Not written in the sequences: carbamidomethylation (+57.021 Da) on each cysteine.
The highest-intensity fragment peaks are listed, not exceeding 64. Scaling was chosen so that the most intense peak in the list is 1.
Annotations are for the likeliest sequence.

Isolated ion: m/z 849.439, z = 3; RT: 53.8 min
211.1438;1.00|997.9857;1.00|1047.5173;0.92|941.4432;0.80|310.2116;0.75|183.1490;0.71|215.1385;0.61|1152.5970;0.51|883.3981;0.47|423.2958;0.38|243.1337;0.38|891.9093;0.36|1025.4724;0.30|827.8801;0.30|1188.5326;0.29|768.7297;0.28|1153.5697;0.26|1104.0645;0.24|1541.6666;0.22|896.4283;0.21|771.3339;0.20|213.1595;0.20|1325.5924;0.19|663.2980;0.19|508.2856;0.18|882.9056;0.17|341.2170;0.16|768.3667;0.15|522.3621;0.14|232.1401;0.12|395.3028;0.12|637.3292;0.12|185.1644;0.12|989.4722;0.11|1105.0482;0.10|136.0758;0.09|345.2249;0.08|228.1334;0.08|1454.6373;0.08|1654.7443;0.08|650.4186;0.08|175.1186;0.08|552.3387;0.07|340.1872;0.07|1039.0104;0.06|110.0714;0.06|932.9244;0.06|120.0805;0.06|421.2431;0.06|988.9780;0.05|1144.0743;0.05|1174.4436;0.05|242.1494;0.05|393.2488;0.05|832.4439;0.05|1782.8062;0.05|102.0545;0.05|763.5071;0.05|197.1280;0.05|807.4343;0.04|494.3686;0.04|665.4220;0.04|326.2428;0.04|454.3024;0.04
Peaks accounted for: immonium E = 102.0545, immonium H = 110.0714, immonium Y = 136.0758, y1+ = 175.1186, int PL-CO = 183.1490, int LV-CO = 185.1644, int PL = 211.1438, int LV = 213.1595, a2+ = 215.1385, int VQ = 228.1334, y2+ = 232.1401, int QL = 242.1494, b2+ = 243.1337, int PLV = 310.2116, int LVL = 326.2428, b3+ = 340.1872, int LVQ = 341.2170, y3+ = 345.2249, int PLVL = 423.2958, int LVQL = 454.3024, y4+ = 508.2856, int PLVLV = 522.3621, b5+ = 552.3387, y5+ = 637.3292, int PLVLVQ = 650.4186, y10++ = 663.2980, b6+ = 665.4220, y6+ = 768.3667, y19+++ = 768.7297, y12++ = 771.3339, y13++ = 827.8801, y14-H2O++ = 882.9056, y14-NH3++ = 883.3981, y14++ = 891.9093, y7+ = 896.4283, y15-NH3++ = 932.9244, y15++ = 941.4432, y16-H2O++ = 988.9780, y16-NH3++ = 989.4722, y16++ = 997.9857, y8+ = 1025.4724, y17-NH3++ = 1039.0104, y17++ = 1047.5173, y18++ = 1104.0645, y19-NH3++ = 1144.0743, y19++ = 1152.5970, y9+ = 1188.5326, y10+ = 1325.5924, y11+ = 1454.6373, y12+ = 1541.6666, y13+ = 1654.7443, y14+ = 1782.8062
Best candidate: LEPLVLVQLSEHYEQMEYLGR
Reliability: 99%
Calculated mass: 2545.2887 Da
Share of listed intensity explained: 93%
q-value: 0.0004
Precursor neutral mass: 2545.295 Da
Order taken from the database: L1-E2

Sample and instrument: Sample conditions: run type: standard; material: synthetic tryptic peptide pool. Mass spectrometer: Orbitrap Fusion ETD. Fragmentation method: HCD. These are synthetic peptides, not a digest.